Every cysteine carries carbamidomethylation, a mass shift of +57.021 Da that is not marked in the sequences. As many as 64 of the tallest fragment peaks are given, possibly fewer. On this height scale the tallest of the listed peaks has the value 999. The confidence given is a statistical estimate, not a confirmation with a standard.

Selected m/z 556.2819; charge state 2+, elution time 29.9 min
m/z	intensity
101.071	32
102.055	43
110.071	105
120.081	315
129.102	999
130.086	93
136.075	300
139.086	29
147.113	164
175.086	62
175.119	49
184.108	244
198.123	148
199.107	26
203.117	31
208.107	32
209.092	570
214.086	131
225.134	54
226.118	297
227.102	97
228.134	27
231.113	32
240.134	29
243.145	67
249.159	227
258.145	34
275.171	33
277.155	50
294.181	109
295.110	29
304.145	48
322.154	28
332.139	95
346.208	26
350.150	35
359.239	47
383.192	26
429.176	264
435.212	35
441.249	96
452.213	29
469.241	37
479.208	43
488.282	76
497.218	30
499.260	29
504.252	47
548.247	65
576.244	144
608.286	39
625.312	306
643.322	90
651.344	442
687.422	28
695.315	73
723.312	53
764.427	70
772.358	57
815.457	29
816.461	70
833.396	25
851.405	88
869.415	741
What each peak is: 147.113 -> y1 +K; 294.181 -> y2 +F; 441.249 -> y3 +F; 643.322 -> y4 +W[Oxidation]; 772.358 -> y5 +E; 869.415 -> y6 +P; 435.212 -> y6^2+; 499.260 -> y7^2+ +K; 243.145 -> b2 +NK; 469.241 -> b4 +PE; 129.102 -> y1-18; 130.086 -> y1-17; 277.155 -> y2-17; 625.312 -> y4-18; 851.405 -> y6-18; 225.134 -> b2-18; 226.118 -> b2-17; 452.213 -> b4-17; 429.176 -> int. PEW[Oxidation]; 497.218 -> int. W[Oxidation]FF; 576.244 -> int. PEW[Oxidation]F; 723.312 -> int. PEW[Oxidation]FF; 102.055 -> imm(E); 120.081 -> imm(F)
Potential peptides: {"NKPEW[Oxidation]FFK": "90%"}
Mods: oxidation on W5 | Formula: C55H74N12O13 | Calculated monoisotopic mass: 1110.5498 Da | Precursor mass error: -0.5 ppm | Share of listed intensity explained: 54% | Backbone bonds with an ion: 7 of 7

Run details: The specimen is from Homo sapiens. Experimental condition: material: right atrium biopsy; clinical group: mitral valve regurgitation; fraction: 4. The digest was prepared with trypsin. Acquisition details: instrument Q Exactive, fragmentation HCD.